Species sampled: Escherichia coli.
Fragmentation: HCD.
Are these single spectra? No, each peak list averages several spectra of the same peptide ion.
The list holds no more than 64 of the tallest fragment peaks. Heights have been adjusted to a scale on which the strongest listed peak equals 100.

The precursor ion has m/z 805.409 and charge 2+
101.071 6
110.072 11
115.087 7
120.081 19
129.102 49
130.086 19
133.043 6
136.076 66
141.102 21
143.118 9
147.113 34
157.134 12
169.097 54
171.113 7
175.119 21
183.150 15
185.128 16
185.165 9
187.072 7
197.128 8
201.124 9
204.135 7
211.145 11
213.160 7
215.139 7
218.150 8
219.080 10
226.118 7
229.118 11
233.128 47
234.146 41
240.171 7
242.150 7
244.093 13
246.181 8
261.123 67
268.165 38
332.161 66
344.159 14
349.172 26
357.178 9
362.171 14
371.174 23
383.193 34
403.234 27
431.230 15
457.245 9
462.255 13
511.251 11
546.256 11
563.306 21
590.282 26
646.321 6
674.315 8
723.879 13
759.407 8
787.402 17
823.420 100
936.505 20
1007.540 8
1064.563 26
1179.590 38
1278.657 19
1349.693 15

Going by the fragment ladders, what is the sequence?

The neutral mass calculated from the precursor m/z 805.409 and charge 2+ is 1608.803 Da.

y ladder as read from the C-terminus, with water plus a proton (19.018) as the base:
y1 147.113: +128.095 = K
y2 234.146: +87.033 = S
y3 349.172: +115.026 = D
y4 462.255: +113.083 = L/I
y5 563.306: +101.051 = T
y7 823.420: +260.114 = maybe L/I + M(+15.99), or P + Y; order not shown
y8 936.505: +113.085 = L/I
y9 1007.540: +71.035 = A
y10 1064.563: +57.023 = G
y11 1179.590: +115.027 = D
y12 1278.657: +99.067 = V
y13 1349.693: +71.036 = A
From the final y ion to the whole peptide (MH+): 260.12 = maybe L/I + M(+15.99), or P + Y; order not shown

The b ladder begins at 1.007 (a proton) and is read from the N-terminus:
b2 261.123: +260.116 = maybe L/I + M(+15.99), or P + Y; order not shown
b3 332.161: +71.038 = A
b4 431.230: +99.069 = V
b5 546.256: +115.026 = D
b ion 674.315: +128.059 = maybe Q, or A + G; order not shown
b ion 787.402: +113.087 = L/I

From these steps alone: [260.116 Da]AVDGAL[260.114 Da]TLDSK. Each L may be isoleucine.

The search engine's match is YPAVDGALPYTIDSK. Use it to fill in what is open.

YP accounts for the 260.116 gap (calc. 260.116).
PY accounts for the 260.114 gap (calc. 260.116).
The whole peptide comes to 1608.804 Da, against 1608.803 measured.

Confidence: very high, 99%
Fragment assignments: 129.10 = y1-H2O; 130.09 = y1-NH3; 136.08 = Y immonium; 141.10 = int(PA-CO); 143.12 = int(AV-CO); 147.11 = y1; 157.13 = int(AL-CO); 169.10 = int(PA); 171.11 = int(AV); 183.15 = int(LP-CO); 185.13 = int(AL); 197.13 = int(TI-H2O); 201.12 = int(ID-CO); 211.15 = int(LP); 215.14 = int(TI); 229.12 = int(ID); 233.13 = a2; 234.15 = y2; 242.15 = int(GAL); 244.09 = int(DGA); 261.12 = b2; 268.17 = int(PAV); 332.16 = b3; 344.16 = int(PYT-H2O); 349.17 = y3; 357.18 = int(DGAL); 362.17 = int(PYT); 383.19 = int(PAVD); 403.23 = a4; 431.23 = b4; 462.26 = y4; 511.25 = int(PAVDGA); 546.26 = b5; 563.31 = y5; 590.28 = int(PYTID); 646.32 = a7; 674.32 = b7; 723.88 = y14++; 759.41 = a8; 787.40 = b8; 823.42 = y7; 936.51 = y8; 1007.54 = y9; 1064.56 = y10; 1179.59 = y11; 1278.66 = y12; 1349.69 = y13